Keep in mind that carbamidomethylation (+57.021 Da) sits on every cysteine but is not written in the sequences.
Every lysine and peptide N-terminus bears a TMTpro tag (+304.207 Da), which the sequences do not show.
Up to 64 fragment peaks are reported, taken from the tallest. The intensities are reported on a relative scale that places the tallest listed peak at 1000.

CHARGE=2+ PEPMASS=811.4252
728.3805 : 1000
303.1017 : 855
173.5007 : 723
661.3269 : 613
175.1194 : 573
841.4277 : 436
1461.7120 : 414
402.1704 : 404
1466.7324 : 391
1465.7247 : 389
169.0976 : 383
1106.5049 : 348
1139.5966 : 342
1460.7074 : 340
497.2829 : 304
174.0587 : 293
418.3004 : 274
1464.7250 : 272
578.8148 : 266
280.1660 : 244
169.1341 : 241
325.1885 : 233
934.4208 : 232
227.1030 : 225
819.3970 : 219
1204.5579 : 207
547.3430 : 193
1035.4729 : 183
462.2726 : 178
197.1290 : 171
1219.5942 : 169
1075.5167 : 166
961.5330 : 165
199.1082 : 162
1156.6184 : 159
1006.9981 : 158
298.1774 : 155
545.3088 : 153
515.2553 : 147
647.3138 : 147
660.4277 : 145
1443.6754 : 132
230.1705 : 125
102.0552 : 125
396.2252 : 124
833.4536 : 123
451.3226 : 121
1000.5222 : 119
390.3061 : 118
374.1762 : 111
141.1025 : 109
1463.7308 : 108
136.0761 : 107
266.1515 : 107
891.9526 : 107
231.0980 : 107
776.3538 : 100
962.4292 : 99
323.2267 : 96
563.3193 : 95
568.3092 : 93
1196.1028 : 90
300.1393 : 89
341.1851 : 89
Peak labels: 175.12 = y1+, 661.33 = y6+, 776.35 = y7+, 962.43 = y8+, 1075.52 = y9+, 1204.56 = y10+, 418.30 = b1+, 547.34 = b2+, 660.43 = b3+, 961.53 = b5+, 390.31 = a1+, 102.06 = Imm-E
Best hit: LQ(+0.98)IWDTAGQER - uncertain, 45%; or LQ(+0.98)LWDTAGQER - uncertain, 45%
Neutral mass: 1620.836 Da

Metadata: Sample source (organism): Mus musculus. The protein sample was treated with trypsin for digestion. How were the spectra acquired? On Orbitrap Fusion, using HCD.